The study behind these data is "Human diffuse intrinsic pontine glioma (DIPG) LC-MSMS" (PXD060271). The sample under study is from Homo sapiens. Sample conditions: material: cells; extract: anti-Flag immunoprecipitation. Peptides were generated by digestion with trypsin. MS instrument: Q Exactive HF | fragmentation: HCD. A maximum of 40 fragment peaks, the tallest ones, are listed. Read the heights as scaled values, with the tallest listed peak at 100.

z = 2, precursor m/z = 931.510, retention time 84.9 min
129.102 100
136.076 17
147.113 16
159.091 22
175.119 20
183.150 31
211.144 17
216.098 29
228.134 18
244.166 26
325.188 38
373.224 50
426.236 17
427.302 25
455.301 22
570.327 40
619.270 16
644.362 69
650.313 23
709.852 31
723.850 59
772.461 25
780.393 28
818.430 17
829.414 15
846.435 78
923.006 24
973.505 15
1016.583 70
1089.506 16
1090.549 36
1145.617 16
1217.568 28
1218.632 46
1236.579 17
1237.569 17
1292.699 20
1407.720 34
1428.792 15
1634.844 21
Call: KVNIDFEPFKPINTSL
Confidence: very strong, 99%
Modifications: none
Molecular formula: C87H136N20O25
Backbone bonds with an ion: 8 of 15
Protein: Eukaryotic peptide chain release factor subunit 1 (ETF1, P62495)
Observed mass: 1861.005 Da
Specificity: one end was not made by the enzyme
Fragment ions:
644.362 → y6
772.461 → y7
1016.583 → y9
1145.617 → y10
1292.699 → y11
1407.720 → y12
1634.844 → y14
455.301 → b4
570.327 → b5
846.435 → b7
1090.549 → b9
1218.632 → b10
1428.792 → b12
211.144 → b2-NH3
325.188 → b3-NH3
829.414 → b7-NH3
427.302 → a4
923.006 → precursor-NH3++
216.098 → internal NT
228.134 → internal NI
373.224 → internal PFK
426.236 → internal PINT